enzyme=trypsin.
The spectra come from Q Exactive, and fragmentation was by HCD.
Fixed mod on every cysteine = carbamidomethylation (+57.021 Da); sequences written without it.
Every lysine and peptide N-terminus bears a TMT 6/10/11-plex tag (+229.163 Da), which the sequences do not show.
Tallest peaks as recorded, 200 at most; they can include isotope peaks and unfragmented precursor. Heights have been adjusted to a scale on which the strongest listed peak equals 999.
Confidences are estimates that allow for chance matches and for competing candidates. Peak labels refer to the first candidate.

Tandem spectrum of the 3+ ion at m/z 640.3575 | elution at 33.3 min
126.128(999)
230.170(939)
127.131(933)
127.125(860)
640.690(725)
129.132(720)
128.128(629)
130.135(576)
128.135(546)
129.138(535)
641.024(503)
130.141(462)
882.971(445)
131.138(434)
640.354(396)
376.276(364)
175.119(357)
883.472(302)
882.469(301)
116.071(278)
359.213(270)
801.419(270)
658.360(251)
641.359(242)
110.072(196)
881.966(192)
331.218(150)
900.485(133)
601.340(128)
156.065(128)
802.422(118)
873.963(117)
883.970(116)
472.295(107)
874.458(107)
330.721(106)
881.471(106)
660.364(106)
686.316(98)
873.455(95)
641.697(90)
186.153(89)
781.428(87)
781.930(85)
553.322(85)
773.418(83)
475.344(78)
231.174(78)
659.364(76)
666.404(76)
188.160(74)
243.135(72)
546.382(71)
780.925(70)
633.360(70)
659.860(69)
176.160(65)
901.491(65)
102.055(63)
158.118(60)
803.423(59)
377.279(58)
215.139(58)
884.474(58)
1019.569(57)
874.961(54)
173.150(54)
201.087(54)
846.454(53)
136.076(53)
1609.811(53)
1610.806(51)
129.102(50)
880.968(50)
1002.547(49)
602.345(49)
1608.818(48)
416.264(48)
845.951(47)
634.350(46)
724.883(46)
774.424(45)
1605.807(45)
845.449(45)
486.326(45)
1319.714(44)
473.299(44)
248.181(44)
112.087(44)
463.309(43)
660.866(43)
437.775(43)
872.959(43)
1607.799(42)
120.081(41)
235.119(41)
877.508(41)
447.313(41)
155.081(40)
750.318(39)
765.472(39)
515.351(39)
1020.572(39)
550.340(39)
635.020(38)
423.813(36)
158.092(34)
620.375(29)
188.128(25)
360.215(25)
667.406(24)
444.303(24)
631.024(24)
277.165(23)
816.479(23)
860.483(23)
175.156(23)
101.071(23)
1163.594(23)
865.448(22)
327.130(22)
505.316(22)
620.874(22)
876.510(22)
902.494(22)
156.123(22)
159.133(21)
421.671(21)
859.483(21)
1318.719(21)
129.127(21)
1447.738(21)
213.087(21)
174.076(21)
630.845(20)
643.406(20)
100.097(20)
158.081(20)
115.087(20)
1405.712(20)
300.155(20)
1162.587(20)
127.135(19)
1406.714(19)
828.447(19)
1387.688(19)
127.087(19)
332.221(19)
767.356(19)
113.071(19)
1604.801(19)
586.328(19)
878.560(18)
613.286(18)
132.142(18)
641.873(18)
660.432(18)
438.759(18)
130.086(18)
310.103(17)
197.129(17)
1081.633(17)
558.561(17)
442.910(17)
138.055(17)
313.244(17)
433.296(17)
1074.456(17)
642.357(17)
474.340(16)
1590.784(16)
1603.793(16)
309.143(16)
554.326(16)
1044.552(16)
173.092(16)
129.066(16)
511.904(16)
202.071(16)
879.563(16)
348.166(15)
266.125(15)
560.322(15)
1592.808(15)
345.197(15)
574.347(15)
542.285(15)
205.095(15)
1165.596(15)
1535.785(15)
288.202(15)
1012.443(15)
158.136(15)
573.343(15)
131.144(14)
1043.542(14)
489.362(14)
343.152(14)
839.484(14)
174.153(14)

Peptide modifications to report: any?
Yes - methylation on E5 and methylation on E7.

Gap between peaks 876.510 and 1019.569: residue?
The difference is 143.059, which corresponds to glutamate (E) with methylation, residue mass 143.058.

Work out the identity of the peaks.
175.119 y1 +R, 660.432 y3 +QK, 330.721 y3++, 876.510 y5 +SE, 438.759 y5++, 1019.569 y6 +E[+14.0157], 1318.719 y9 +GE[+14.0157]V, 780.925 y11++ +LE, 359.213 b1 +E, 472.295 b2 +L, 601.340 b3 +E, 658.360 b4 +G, 801.419 b5 +E[+14.0157], 900.485 b6 +V, 1043.542 b7 +E[+14.0157], 1387.688 b10 +SEQ, 158.092 y1-NH3, 515.351 y2-NH3, 643.406 y3-NH3, 859.483 y5-NH3, 1002.547 y6-NH3, 882.469 b6-H2O, 331.218 a1, 444.303 a2, 573.343 a3, 634.350 precursor-H2O+++, 640.354 precursor+++, 300.155 LEG internal, 101.071 immonium Q, 102.055 immonium E, 112.087 immonium R-NH3, 230.170 whole tag, 126.128 tag reporter, 127.125 tag reporter, 127.131 tag reporter, 127.135 tag reporter, 128.128 tag reporter, 128.135 tag reporter, 129.127 tag reporter, 129.132 tag reporter, 129.138 tag reporter, 130.135 tag reporter, 130.141 tag reporter, 131.138 tag reporter, 131.144 tag reporter, 132.142 tag reporter isotope, 231.174 whole tag isotope, 332.221 a1 isotope, 360.215 b1 isotope, 473.299 b2 isotope, 602.345 b3 isotope, 640.690 precursor+++ isotope, 641.024 precursor+++ 2nd isotope, 641.359 precursor+++ 3rd isotope, 659.364 b4 isotope, 781.428 y11++ isotope, 781.930 y11++ 2nd isotope, 802.422 b5 isotope, 803.423 b5 2nd isotope, 860.483 y5-NH3 isotope, 883.472 b6-H2O isotope, 884.474 b6-H2O 2nd isotope, 901.491 b6 isotope, 902.494 b6 2nd isotope, 1020.572 y6 isotope, 1044.552 b7 isotope

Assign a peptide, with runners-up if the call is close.
ELEGE[+14.0157]VE[+14.0157]SEQKR [very likely]

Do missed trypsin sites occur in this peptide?
1 altogether: after K11.

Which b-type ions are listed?
b1, b2, b3, b4, b5, b6, b7 and b10.